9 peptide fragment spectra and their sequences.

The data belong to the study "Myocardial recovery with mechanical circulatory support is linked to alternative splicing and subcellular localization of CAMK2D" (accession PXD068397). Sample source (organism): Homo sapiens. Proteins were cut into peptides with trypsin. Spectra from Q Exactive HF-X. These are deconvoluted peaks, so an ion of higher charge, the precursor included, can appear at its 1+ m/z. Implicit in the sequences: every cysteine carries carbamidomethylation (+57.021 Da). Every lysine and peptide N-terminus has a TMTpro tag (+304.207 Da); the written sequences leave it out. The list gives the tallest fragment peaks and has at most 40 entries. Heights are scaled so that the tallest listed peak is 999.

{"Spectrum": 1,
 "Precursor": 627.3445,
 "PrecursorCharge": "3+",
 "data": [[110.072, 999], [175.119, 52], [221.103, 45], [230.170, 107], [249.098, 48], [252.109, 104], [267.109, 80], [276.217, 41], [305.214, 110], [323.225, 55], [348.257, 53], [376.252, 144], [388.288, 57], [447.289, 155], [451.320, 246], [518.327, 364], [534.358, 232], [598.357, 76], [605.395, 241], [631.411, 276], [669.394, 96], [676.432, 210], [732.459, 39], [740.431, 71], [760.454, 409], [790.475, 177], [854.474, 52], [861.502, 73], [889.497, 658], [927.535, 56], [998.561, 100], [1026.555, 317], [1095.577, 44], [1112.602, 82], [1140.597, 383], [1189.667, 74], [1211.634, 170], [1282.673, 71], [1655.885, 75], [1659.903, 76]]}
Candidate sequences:
1. AAALEEHNAAM[Oxidation]K	very high
Monoisotopic mass: 1879.0119 Da; Protein's organism: Homo sapiens; Neutral mass: 1879.012 Da
Fragment annotation: 451.320 -> y1; 598.357 -> y2; 669.394 -> y3; 740.431 -> y4; 854.474 -> y5; 376.252 -> b1; 447.289 -> b2; 518.327 -> b3; 631.411 -> b4; 760.454 -> b5; 889.497 -> b6; 1026.555 -> b7; 1140.597 -> b8; 1211.634 -> b9; 1282.673 -> b10; 534.358 -> y2-CH4SO; 605.395 -> y3-CH4SO; 676.432 -> y4-CH4SO; 790.475 -> y5-CH4SO; 927.535 -> y6-CH4SO; 348.257 -> a1; 732.459 -> a5; 861.502 -> a6; 998.561 -> a7; 1112.602 -> a8; 249.098 -> int. EH-H2O; 252.109 -> int. HN; 267.109 -> int. EH; 110.072 -> Imm-H; 305.214 -> cleaved tag

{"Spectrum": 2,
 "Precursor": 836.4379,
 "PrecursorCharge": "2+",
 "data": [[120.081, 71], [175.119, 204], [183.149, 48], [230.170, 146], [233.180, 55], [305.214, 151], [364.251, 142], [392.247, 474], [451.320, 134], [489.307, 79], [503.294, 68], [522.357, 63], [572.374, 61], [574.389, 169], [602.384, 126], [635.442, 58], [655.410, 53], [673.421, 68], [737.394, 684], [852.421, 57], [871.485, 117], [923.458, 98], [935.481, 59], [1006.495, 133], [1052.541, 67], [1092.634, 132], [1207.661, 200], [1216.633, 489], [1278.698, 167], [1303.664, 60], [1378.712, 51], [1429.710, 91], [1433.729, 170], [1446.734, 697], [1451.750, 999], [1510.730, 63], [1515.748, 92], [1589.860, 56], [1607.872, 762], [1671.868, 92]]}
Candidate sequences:
1. SPIM[Oxidation]ADFSSQIR	very high
Monoisotopic mass: 1670.8622 Da; Protein's organism: Homo sapiens; Neutral mass: 1670.861 Da
Fragment annotation: 175.119 -> y1; 503.294 -> y4; 737.394 -> y6; 852.421 -> y7; 923.458 -> y8; 392.247 -> b1; 602.384 -> b3; 935.481 -> b6; 1006.495 -> y9-CH4SO; 1216.633 -> y11-CH4SO; 871.485 -> b6-CH4SO; 364.251 -> a1; 574.389 -> a3; 1671.868 -> p; 120.081 -> Imm-F; 305.214 -> cleaved tag

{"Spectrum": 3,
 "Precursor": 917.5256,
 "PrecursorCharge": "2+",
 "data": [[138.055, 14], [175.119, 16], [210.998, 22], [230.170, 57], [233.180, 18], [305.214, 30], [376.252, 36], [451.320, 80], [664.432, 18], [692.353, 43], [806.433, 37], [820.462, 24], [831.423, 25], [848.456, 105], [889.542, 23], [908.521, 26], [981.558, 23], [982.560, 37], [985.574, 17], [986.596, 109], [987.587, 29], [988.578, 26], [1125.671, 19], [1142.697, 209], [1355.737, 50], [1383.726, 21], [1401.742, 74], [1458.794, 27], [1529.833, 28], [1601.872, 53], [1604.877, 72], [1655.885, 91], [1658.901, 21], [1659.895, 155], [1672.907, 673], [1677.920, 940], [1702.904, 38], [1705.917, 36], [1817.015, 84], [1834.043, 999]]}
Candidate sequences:
1. ASNDRPPGAGGVK	very high
Monoisotopic mass: 1833.0354 Da; Protein's organism: Homo sapiens; Neutral mass: 1833.037 Da
Fragment annotation: 451.320 -> y1; 664.432 -> y4; 889.542 -> y7; 986.596 -> y8; 1142.697 -> y9; 1458.794 -> y12; 376.252 -> b1; 692.353 -> b4; 848.456 -> b5; 1383.726 -> b12; 1125.671 -> y9-NH3; 831.423 -> b5-NH3; 820.462 -> a5; 1355.737 -> a12; 908.521 -> p-H2O²⁺; 1834.043 -> p; 305.214 -> cleaved tag

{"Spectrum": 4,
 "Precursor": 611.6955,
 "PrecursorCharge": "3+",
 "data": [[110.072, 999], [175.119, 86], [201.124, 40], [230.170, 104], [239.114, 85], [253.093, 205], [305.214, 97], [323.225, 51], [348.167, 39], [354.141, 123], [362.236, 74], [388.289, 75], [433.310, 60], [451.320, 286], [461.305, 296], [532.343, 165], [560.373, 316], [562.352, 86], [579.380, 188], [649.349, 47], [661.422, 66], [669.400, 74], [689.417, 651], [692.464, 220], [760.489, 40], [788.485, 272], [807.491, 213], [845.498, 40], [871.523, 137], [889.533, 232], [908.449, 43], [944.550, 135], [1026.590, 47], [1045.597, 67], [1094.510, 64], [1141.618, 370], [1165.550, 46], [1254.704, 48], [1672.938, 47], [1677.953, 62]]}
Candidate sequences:
1. GVVEVTHDLQK	very high
Monoisotopic mass: 1832.0653 Da; Protein's organism: Homo sapiens; Neutral mass: 1832.065 Da
Fragment annotation: 451.320 -> y1; 579.380 -> y2; 692.464 -> y3; 807.491 -> y4; 944.550 -> y5; 1045.597 -> y6; 362.236 -> b1; 461.305 -> b2; 560.373 -> b3; 689.417 -> b4; 788.485 -> b5; 889.533 -> b6; 1026.590 -> b7; 1141.618 -> b8; 1254.704 -> b9; 562.352 -> y2-NH3; 871.523 -> b6-H2O; 433.310 -> a2; 661.422 -> a4; 760.489 -> a5; 201.124 -> int. VT; 239.114 -> int. TH; 253.093 -> int. HD; 354.141 -> int. THD; 110.072 -> Imm-H; 305.214 -> cleaved tag

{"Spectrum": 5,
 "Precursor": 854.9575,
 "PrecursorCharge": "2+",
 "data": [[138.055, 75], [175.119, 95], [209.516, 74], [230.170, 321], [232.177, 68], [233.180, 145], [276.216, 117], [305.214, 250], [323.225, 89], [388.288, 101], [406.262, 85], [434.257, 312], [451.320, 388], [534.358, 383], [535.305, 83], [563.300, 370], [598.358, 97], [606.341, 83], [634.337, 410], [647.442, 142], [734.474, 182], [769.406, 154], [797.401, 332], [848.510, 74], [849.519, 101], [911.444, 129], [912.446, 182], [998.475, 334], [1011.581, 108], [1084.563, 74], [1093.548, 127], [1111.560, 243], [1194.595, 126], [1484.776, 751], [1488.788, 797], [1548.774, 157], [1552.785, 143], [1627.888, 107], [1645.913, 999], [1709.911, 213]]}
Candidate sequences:
1. EEAYNSLM[Oxidation]K	very high
Monoisotopic mass: 1707.8999 Da; Protein's organism: Homo sapiens; Neutral mass: 1707.900 Da
Fragment annotation: 451.320 -> y1; 598.358 -> y2; 434.257 -> b1; 563.300 -> b2; 634.337 -> b3; 797.401 -> b4; 911.444 -> b5; 998.475 -> b6; 1111.560 -> b7; 534.358 -> y2-CH4SO; 647.442 -> y3-CH4SO; 734.474 -> y4-CH4SO; 1011.581 -> y6-CH4SO; 1093.548 -> b7-H2O; 1194.595 -> b8-CH4SO; 406.262 -> a1; 535.305 -> a2; 606.341 -> a3; 769.406 -> a4; 305.214 -> cleaved tag

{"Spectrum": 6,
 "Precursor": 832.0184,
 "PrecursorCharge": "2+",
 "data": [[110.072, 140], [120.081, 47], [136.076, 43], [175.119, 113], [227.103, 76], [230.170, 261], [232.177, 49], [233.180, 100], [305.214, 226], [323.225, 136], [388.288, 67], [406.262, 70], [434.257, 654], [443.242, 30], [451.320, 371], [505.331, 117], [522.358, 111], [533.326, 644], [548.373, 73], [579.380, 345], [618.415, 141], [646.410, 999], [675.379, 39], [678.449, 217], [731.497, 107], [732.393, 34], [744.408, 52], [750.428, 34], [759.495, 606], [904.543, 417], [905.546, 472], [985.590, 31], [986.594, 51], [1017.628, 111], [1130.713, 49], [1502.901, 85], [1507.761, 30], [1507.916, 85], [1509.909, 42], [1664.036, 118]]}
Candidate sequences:
1. EVLLPEVGAK	very high
Monoisotopic mass: 1662.0213 Da; Protein's organism: Homo sapiens; Neutral mass: 1662.022 Da
Fragment annotation: 451.320 -> y1; 522.358 -> y2; 579.380 -> y3; 678.449 -> y4; 904.543 -> y6; 1017.628 -> y7; 1130.713 -> y8; 434.257 -> b1; 533.326 -> b2; 646.410 -> b3; 759.495 -> b4; 985.590 -> b6; 406.262 -> a1; 505.331 -> a2; 618.415 -> a3; 731.497 -> a4; 227.103 -> int. PE; 305.214 -> cleaved tag; 905.546 -> y6 isotope

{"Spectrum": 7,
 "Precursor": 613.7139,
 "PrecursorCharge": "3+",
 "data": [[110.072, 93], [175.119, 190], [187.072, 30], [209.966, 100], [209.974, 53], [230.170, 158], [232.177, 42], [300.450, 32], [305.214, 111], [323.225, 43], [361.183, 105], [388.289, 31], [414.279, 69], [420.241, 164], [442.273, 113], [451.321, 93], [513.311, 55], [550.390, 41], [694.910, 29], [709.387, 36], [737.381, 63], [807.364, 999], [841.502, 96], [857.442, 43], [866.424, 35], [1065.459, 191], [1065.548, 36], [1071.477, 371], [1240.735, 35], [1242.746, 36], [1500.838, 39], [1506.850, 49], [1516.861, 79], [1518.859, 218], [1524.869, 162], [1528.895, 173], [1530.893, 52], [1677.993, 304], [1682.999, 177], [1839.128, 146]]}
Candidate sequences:
1. HATENKVK	high
Monoisotopic mass: 1838.1196 Da; Neutral mass: 1838.120 Da
Fragment annotation: 451.321 -> y1; 550.390 -> y2; 442.273 -> b1; 513.311 -> b2; 857.442 -> b5; 694.910 -> b7²⁺; 414.279 -> a1; 1839.128 -> p; 110.072 -> Imm-H; 305.214 -> cleaved tag

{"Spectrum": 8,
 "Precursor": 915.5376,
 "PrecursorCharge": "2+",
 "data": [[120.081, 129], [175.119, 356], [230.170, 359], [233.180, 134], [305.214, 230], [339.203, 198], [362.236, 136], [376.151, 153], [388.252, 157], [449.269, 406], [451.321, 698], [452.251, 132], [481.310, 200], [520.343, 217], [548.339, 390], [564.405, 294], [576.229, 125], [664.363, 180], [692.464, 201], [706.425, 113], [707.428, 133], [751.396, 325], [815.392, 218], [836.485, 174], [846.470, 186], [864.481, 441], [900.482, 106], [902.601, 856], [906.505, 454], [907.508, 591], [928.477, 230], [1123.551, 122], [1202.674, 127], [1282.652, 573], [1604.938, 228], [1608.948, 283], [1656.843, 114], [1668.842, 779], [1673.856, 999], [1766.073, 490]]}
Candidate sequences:
1. M[Oxidation]FESLPLQIK	very high
Monoisotopic mass: 1829.0618 Da; Protein's organism: Homo sapiens; Neutral mass: 1829.061 Da
Fragment annotation: 451.321 -> y1; 564.405 -> y2; 692.464 -> y3; 902.601 -> y5; 452.251 -> b1; 815.392 -> b4; 928.477 -> b5; 664.363 -> b3-CH4SO; 751.396 -> b4-CH4SO; 864.481 -> b5-CH4SO; 1202.674 -> b8-CH4SO; 900.482 -> a5; 339.203 -> int. PLQ; 120.081 -> Imm-F; 305.214 -> cleaved tag

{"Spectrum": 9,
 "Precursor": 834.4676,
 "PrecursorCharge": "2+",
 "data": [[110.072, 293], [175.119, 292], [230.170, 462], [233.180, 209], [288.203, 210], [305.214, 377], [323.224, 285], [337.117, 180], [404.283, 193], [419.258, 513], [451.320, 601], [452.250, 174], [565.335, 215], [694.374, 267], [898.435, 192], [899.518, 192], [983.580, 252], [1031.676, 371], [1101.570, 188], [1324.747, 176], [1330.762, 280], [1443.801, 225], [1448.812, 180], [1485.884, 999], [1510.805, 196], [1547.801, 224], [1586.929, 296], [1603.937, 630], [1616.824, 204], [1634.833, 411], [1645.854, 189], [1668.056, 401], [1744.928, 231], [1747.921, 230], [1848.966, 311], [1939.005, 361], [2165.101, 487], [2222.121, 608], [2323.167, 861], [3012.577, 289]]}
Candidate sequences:
1. M[Oxidation]LYLDFGGK	high
Monoisotopic mass: 1666.9250 Da; Protein's organism: Homo sapiens; Neutral mass: 1666.921 Da
Fragment annotation: 451.320 -> y1; 452.250 -> b1; 565.335 -> b2; 305.214 -> cleaved tag